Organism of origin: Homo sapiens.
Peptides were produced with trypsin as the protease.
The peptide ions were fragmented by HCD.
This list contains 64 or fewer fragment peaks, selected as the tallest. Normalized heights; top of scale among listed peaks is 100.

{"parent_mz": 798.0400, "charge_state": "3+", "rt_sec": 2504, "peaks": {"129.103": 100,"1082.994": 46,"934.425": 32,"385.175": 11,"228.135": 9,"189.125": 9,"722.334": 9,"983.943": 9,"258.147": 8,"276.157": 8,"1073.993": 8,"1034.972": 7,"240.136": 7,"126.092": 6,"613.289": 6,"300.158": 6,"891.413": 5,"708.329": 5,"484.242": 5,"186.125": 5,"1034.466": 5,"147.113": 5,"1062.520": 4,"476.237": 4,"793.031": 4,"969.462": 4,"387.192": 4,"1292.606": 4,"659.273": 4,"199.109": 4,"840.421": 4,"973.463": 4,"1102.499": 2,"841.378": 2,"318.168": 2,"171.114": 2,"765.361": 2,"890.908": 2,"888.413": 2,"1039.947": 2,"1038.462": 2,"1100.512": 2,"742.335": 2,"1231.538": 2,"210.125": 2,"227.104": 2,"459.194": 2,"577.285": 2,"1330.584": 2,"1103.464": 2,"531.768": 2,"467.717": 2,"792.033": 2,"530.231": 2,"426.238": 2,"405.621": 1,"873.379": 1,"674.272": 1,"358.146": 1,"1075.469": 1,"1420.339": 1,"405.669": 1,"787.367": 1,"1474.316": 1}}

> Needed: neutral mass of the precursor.
Take the m/z, subtract 1.00728, multiply what remains by 3, and you get 2391.098 Da.

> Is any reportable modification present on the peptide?
Yes, it bears acetylation on the N-terminus.

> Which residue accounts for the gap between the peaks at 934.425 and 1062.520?
The peaks are 128.095 apart, matching lysine (K) with residue mass 128.095.

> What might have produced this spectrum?
[Acetyl]-GKPTGEVEEMTEKPEMTAEEK, 0.99

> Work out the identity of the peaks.
129.10 is y1-H2O, 147.11 is y1, 171.11 is int PT-CO, 199.11 is int PT, 210.13 is b2-H2O, 227.10 is int PE, 228.14 is b2, 258.15 is y2-H2O, 276.16 is y2, 358.15 is int PEM, 385.18 is int PTGE, 387.19 is y3-H2O, 426.24 is b4, 459.19 is int PEMT, 467.72 is y8^2+, 476.24 is y4, 484.24 is int EKPE, 530.23 is int PEMTA, 531.77 is y9^2+, 577.29 is y5, 613.29 is int PTGEVE, 659.27 is int PEMTAE, 708.33 is y6, 722.33 is y19^3+, 792.03 is prec-H2O^3+, 840.42 is b8, 841.38 is y14^2+, 890.91 is y15^2+, 934.43 is y8, 969.46 is b9, 983.94 is y17^2+, 1034.47 is y18^2+, 1034.97 is y18^2+ iso1, 1062.52 is y9, 1073.99 is y19-H2O^2+, 1082.99 is y19^2+, 1100.51 is b10, 1292.61 is y11, 1330.58 is b12